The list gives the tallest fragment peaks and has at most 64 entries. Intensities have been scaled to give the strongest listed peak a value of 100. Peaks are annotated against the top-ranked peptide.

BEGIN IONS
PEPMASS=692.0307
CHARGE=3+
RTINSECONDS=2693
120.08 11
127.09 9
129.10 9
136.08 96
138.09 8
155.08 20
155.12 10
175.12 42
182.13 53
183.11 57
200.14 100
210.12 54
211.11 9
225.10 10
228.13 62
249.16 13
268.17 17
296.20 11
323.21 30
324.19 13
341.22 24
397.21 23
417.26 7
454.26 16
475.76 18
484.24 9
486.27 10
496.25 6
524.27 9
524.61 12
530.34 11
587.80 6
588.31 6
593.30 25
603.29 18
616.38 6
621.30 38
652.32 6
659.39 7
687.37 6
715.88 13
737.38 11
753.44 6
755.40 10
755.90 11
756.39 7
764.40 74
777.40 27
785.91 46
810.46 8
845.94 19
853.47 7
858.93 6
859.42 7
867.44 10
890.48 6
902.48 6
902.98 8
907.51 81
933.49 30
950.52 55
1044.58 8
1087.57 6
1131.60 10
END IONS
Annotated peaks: 127.09: internal-PG-28, 136.08: imm Y, 155.08: internal-PG, 175.12: y1, 200.14: a2, 210.12: b2-18, 211.11: b2-17, 225.10: internal-SH, 228.13: b2, 268.17: internal-PGL, 323.21: b3-18, 341.22: b3, 397.21: internal-PGLE, 417.26: y3, 475.76: y8^2+, 484.24: internal-PGLES, 486.27: b4-18, 530.34: y4, 587.80: y10^2+, 621.30: internal-PGLESH, 652.32: y11^2+, 659.39: y5, 737.38: y13^2+, 777.40: y14-17^2+, 785.91: y14^2+, 853.47: y7, 858.93: y15-17^2+, 859.42: y15-17^2+ M+1, 867.44: y15^2+, 933.49: y8-17, 950.52: y8, 1087.57: y9
Best candidate: QVIYPGLESHPGHEIAK[Carbamyl]R (confidence 0.80) or something else (confidence 0.20)
Neutral mass: 2073.070 Da

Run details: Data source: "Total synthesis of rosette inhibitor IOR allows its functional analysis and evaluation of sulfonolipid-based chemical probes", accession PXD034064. For digestion, trypsin was used.